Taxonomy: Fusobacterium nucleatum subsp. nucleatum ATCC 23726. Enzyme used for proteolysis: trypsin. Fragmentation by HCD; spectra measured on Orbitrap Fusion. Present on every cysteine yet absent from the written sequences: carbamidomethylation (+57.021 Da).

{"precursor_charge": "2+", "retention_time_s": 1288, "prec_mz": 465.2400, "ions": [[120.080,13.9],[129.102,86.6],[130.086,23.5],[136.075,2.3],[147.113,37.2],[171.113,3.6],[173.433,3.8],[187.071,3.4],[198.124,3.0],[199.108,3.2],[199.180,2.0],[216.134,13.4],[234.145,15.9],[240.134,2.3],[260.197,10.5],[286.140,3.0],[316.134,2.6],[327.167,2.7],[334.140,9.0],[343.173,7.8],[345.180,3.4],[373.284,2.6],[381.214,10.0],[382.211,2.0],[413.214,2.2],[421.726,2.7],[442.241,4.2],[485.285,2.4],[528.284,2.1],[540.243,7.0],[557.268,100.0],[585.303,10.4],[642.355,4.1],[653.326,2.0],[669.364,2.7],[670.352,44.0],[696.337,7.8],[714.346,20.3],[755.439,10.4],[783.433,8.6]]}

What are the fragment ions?
y1-H2O 129.10, y1 147.11, y1-NH3 130.09, y6 714.35, y2 234.15, imm(F) 120.08, b2 216.13, y5 585.30, y3 381.21, int EGF 334.14, b6 696.34, b3 345.18, b2-NH3 199.11, b2-H2O 198.12, b3-H2O 327.17, y7++ 421.73, y7-NH3++ 413.21, y4 528.28

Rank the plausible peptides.
SKEGFFSK, probability 0.99
Another precursor seems to contribute: RADVDIIK (2+), giving y2 260.20, b3 343.17, y3 373.28, b4 442.24, b5 557.27, b6 670.35, b7 783.43